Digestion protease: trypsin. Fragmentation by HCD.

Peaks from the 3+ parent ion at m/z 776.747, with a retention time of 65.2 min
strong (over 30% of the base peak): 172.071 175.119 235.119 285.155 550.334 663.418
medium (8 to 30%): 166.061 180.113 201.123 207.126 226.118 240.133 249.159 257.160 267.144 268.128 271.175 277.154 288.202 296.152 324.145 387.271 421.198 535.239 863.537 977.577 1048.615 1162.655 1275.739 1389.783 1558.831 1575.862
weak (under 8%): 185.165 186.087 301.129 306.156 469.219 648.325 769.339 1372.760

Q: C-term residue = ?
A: R, arginine.

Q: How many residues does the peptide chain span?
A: Its length is 20 residues.

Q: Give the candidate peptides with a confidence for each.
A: NGIYAPHWNINANSLLYVIR, probability 99%

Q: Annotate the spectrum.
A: 172.07 = b2 | 175.12 = y1 | 186.09 = int NA | 201.12 = int SL | 207.13 = int PH-CO | 235.12 = int PH | 249.16 = int IY-CO | 257.16 = a3 | 267.14 = b3-H2O | 268.13 = b3-NH3 | 271.18 = y2-NH3 | 277.15 = int IY | 285.16 = b3 | 288.20 = y2 | 296.15 = int HW-CO | 301.13 = int WN | 306.16 = int APH | 324.15 = int HW | 387.27 = y3 | 421.20 = int PHW | 469.22 = int YAPH | 535.24 = int PHWN | 550.33 = y4 | 648.33 = int PHWNI | 663.42 = y5 | 863.54 = y7 | 977.58 = y8 | 1048.62 = y9 | 1162.66 = y10 | 1275.74 = y11 | 1372.76 = y12-NH3 | 1389.78 = y12 | 1558.83 = y13-NH3 | 1575.86 = y13